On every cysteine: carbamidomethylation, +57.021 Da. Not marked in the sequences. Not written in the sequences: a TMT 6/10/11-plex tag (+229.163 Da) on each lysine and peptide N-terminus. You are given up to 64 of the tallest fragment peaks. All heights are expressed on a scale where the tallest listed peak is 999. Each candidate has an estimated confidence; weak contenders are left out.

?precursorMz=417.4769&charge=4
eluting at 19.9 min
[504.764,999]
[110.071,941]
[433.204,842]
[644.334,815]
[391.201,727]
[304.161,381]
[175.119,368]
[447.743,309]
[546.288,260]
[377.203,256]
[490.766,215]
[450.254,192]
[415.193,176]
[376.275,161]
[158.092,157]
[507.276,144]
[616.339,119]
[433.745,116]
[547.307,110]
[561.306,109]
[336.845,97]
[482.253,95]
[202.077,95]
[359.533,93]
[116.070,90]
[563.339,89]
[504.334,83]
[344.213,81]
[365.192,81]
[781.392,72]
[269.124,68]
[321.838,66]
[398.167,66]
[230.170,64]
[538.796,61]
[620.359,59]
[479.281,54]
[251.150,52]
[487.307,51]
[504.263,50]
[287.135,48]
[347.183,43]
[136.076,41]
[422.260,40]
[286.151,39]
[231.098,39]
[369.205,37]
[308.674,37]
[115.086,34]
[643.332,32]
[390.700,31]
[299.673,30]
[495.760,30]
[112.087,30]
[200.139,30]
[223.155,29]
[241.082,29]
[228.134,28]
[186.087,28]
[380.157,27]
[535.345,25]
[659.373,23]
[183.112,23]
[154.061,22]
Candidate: NYHHLNIIEER (0.99)
Precursor error: -0.3 ppm | Matched intensity: 74% | Bonds covered: 10 of 10 | Precursor neutral mass: 1665.878 Da
Ions assigned: 110.071 -> imm H, 112.087 -> imm R-NH3, 136.076 -> imm Y, 158.092 -> y1-NH3, 175.119 -> y1, 200.139 -> LN-CO internal, 223.155 -> HL-CO internal, 228.134 -> LN internal, 230.170 -> cleaved tag, 251.150 -> HL internal, 286.151 -> y2-H2O, 287.135 -> y2-NH3, 304.161 -> y2, 336.845 -> b6^3+, 344.213 -> b1, 365.192 -> HLN internal, 391.201 -> b4^2+, 415.193 -> y3-H2O, 433.204 -> y3, 447.743 -> b5^2+, 479.281 -> a2, 495.760 -> b6-H2O^2+, 504.764 -> b6^2+, 507.276 -> b2, 546.288 -> y4, 561.306 -> b7^2+, 616.339 -> a3, 644.334 -> b3, 659.373 -> y5, 781.392 -> b4

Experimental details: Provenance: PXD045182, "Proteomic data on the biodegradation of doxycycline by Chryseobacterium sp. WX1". In terms of species, the sample is from Chryseobacterium sp. P567. Conditions of this sample: strain: WX1; material: cells; time: 24 h; medium: doxycycline degradation medium. Protease for the digest: trypsin. Acquisition details: instrument Orbitrap Exploris 480, fragmentation HCD.